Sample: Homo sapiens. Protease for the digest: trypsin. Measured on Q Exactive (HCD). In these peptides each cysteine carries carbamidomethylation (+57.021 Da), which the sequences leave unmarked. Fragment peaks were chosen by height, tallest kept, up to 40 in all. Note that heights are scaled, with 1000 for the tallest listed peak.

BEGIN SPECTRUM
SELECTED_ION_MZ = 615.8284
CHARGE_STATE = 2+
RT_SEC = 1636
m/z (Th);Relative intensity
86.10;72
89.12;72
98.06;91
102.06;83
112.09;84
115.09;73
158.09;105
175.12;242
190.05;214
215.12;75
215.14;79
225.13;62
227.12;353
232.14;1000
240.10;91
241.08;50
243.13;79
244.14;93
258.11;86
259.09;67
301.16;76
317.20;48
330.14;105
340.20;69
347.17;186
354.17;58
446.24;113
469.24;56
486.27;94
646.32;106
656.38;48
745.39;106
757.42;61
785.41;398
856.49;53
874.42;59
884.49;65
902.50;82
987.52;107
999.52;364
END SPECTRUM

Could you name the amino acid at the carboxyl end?
R = arginine.

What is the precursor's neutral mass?
A neutral mass of 1229.642 Da follows from (m/z − 1.00728) × 2.

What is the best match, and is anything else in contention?
SRLEVAEVN[Deamidated]GR (confident, 99%)

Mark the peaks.
232.14 is y2 | 999.52 is b9 | 227.12 is b2-NH3 | 175.12 is y1 | 347.17 is y3 | 446.24 is y4 | 987.52 is y9 | 646.32 is y6 | 745.39 is y7 | 158.09 is y1-NH3 | 330.14 is y3-NH3 | 486.27 is b4 | 244.14 is b2 | 112.09 is imm(R-NH3) | 102.06 is imm(E) | 243.13 is LE internal | 215.12 is y2-NH3 | 86.10 is imm(L/I) | 340.20 is b3-NH3 | 884.49 is b8 | 225.13 is LE-H2O internal | 469.24 is b4-NH3 | 656.38 is b6

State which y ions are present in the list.
y1, y2, y3, y4, y6, y7 and y9.